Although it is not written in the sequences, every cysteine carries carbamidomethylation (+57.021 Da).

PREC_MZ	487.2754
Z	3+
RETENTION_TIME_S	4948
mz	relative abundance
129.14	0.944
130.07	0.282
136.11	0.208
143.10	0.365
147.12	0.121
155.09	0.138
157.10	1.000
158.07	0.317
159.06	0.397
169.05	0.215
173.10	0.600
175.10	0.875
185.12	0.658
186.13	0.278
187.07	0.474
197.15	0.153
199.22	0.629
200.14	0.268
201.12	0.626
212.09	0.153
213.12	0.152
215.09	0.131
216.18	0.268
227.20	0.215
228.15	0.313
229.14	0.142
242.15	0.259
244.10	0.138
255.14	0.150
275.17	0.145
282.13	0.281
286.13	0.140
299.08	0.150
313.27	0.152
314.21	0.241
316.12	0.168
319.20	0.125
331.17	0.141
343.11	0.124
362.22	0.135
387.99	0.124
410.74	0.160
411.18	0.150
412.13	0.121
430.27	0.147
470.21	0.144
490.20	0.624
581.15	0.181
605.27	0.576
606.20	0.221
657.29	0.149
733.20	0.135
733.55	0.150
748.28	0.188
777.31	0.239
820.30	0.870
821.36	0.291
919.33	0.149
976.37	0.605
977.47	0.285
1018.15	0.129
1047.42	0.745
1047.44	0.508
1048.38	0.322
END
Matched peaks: y1-H2O 157.10, a2 159.06, b2-H2O 169.05, y1 175.10, b2 187.07, b3-H2O 282.13, y7++ 410.74, y4 490.20, y5 605.27, y5 isotope 606.20, y6 733.20, y7 820.30, y7 isotope 821.36, y8 919.33, y9 976.37, y9 isotope 977.47, y10 1047.42
Top candidate: VSLIAGVSKDVTDR
Posterior probability: 0.99
Close rivals: nothing close
Mods: none
Formula: C62H110N18O22
Protein: Alanine--tRNA ligase (alaS, Q8X3W8)
Residues: 812-825
Organism: Escherichia coli
Precursor neutral mass: 1458.804 Da
Order not fixed by the main ion series: V1-S2, V11-D13

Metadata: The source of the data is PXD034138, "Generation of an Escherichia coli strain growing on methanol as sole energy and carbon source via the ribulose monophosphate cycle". Sample from Escherichia coli. The sample: material: cells. Digested with trypsin. Run on Orbitrap Fusion Lumos. The fragment scans are low resolution (about ±0.5 m/z).